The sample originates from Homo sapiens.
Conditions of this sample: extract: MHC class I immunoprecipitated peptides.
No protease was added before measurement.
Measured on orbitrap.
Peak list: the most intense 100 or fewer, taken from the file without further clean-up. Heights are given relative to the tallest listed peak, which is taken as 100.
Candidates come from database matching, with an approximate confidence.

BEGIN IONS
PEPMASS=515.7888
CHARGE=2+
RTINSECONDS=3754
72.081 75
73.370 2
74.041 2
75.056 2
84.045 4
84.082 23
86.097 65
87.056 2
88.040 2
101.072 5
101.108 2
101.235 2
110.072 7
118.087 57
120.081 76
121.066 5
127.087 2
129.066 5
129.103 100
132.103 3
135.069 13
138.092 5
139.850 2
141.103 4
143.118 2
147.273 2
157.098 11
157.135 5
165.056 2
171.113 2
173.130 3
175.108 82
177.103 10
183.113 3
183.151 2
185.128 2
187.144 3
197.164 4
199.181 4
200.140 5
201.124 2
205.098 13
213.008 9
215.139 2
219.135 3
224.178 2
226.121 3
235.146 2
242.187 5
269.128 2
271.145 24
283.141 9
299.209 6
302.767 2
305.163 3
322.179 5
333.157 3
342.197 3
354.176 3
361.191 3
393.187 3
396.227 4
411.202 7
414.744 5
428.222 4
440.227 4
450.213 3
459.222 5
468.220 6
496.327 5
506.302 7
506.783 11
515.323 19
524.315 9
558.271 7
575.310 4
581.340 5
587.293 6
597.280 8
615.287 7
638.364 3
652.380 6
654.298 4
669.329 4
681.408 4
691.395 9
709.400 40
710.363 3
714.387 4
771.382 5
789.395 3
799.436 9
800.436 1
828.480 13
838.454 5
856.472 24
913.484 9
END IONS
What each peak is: 72.081 (imm(V)) | 84.082 (imm(K-NH3)) | 86.097 (imm(L/I)) | 101.072 (GA-CO internal) | 101.108 (a(1)) | 118.087 (y(1)) | 120.081 (imm(F)) | 129.066 (GA internal) | 143.118 (LG-CO internal) | 157.098 (y(2)-H2O) | 171.113 (LG internal) | 175.108 (y(2)) | 177.103 (GF-CO internal) | 205.098 (GF internal) | 224.178 (b(2)-H2O) | 226.121 (PGA internal) | 242.187 (b(2)) | 283.141 (GPGA internal) | 299.209 (b(3)) | 322.179 (y(3)) | 333.157 (GAGF internal) | 354.176 (PGAGA internal) | 361.191 (y(4)-H2O) | 411.202 (PGAGAG internal) | 496.327 (a(6)) | 506.302 (b(6)-H2O) | 506.783 (precursor-H2O 2+) | 524.315 (b(6)) | 581.340 (b(7)) | 652.380 (b(8)) | 681.408 (a(9)) | 691.395 (b(9)-H2O) | 709.400 (b(9)) | 789.395 (y(10)) | 828.480 (a(10)) | 838.454 (b(10)-H2O) | 856.472 (b(10)) | 913.484 (b(11))
Likeliest peptide: KLGPGAGAGFGV
Confidence: almost certain
Could also be: none in contention
Mods: none
Mass error: +2.2 ppm
Explained intensity: 64%
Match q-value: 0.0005
Organism: Homo sapiens
Measured neutral mass: 1029.563 Da